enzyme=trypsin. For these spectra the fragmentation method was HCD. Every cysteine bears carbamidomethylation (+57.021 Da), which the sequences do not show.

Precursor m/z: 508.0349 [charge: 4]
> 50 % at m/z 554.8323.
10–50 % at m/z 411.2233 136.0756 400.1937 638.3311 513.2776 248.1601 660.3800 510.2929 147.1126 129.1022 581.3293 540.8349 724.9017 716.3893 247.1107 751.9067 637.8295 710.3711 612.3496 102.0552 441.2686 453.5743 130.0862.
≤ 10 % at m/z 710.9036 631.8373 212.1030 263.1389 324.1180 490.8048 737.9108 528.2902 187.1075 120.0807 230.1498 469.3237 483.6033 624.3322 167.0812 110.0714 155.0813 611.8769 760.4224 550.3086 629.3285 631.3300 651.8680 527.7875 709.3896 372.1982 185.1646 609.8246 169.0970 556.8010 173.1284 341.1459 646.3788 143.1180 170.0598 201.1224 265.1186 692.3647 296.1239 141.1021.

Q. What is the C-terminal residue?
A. Lysine, i.e. K.

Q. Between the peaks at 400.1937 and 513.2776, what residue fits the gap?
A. A gap of 113.0839 fits leucine or isoleucine (L/I), residue mass 113.0841.

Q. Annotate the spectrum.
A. 102.0552: E immonium | 129.1022: y1-H2O | 130.0862: y1-NH3 | 136.0756: Y immonium | 147.1126: y1 | 212.1030: int PN | 230.1498: y2-H2O | 248.1601: y2 | 263.1389: int VY | 265.1186: int YT | 341.1459: int PNE | 372.1982: a3 | 400.1937: b3 | 411.2233: y3 | 441.2686: b7(2+) | 483.6033: b12(3+) | 490.8048: b8(2+) | 510.2929: y4 | 513.2776: b4 | 554.8323: b9(2+) | 581.3293: y5 | 612.3496: b5 | 651.8680: b11-NH3(2+) | 660.3800: b11(2+) | 692.3647: y6-H2O | 709.3896: y12(2+) | 710.3711: y6 | 716.3893: b12-NH3(2+) | 724.9017: b12(2+) | 751.9067: b13-NH3(2+) | 760.4224: b13(2+)

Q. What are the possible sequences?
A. RNELVIRVQPNEAVYTK
Probability: 0.99